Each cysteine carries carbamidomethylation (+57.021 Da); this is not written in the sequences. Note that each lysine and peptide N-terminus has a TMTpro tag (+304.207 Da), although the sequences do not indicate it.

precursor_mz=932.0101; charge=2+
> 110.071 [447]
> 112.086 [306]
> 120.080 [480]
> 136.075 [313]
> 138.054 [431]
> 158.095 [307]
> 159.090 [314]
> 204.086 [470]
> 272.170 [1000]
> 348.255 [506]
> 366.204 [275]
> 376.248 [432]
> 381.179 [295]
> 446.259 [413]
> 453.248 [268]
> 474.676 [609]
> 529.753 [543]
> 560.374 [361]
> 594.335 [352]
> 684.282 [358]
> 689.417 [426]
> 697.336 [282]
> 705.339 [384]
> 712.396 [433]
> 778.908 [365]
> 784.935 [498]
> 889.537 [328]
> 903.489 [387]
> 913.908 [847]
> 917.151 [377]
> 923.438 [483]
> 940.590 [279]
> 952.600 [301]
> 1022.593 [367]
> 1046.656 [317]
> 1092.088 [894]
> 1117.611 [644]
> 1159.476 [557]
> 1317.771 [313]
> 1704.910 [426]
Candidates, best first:
- AALEYVAEPTLEPR (90%)
PTMs: only the fixed ones | Formula: C78[13C]7H136N18[15N]2O26 | Precursor mass error: -2.9 ppm | Share of listed intensity explained: 26% | Bond coverage: 6 of 13 | From protein: Kinase non-catalytic C-lobe domain-containing protein 1 (KNDC1, Q76NI1) | Protein positions: 132-145
Fragment matches:
> 110.071 [447] (n/a)
> 112.086 [306] (Imm-R-NH3)
> 120.080 [480] (n/a)
> 136.075 [313] (Imm-Y)
> 138.054 [431] (n/a)
> 158.095 [307] (y1-NH3)
> 159.090 [314] (n/a)
> 204.086 [470] (n/a)
> 272.170 [1000] (y2)
> 348.255 [506] (a1)
> 366.204 [275] (n/a)
> 376.248 [432] (b1)
> 381.179 [295] (n/a)
> 446.259 [413] (n/a)
> 453.248 [268] (n/a)
> 474.676 [609] (n/a)
> 529.753 [543] (n/a)
> 560.374 [361] (b3)
> 594.335 [352] (n/a)
> 684.282 [358] (n/a)
> 689.417 [426] (b4)
> 697.336 [282] (n/a)
> 705.339 [384] (n/a)
> 712.396 [433] (y6)
> 778.908 [365] (n/a)
> 784.935 [498] (n/a)
> 889.537 [328] (n/a)
> 903.489 [387] (n/a)
> 913.908 [847] (n/a)
> 917.151 [377] (n/a)
> 923.438 [483] (n/a)
> 940.590 [279] (n/a)
> 952.600 [301] (n/a)
> 1022.593 [367] (b7)
> 1046.656 [317] (n/a)
> 1092.088 [894] (n/a)
> 1117.611 [644] (n/a)
> 1159.476 [557] (n/a)
> 1317.771 [313] (n/a)
> 1704.910 [426] (n/a)

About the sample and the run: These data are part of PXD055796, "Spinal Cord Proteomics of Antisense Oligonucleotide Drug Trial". This sample is of Homo sapiens origin. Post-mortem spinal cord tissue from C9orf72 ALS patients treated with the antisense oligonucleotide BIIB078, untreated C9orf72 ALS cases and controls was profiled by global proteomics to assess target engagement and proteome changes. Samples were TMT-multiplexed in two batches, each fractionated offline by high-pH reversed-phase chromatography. Conditions of this sample: run type: fraction series; material: spinal cord tissue; extract: high-pH reversed-phase peptide fraction; fraction: 62. The proteins were cleaved with trypsin. MS instrument: Orbitrap Astral | fragmentation: HCD.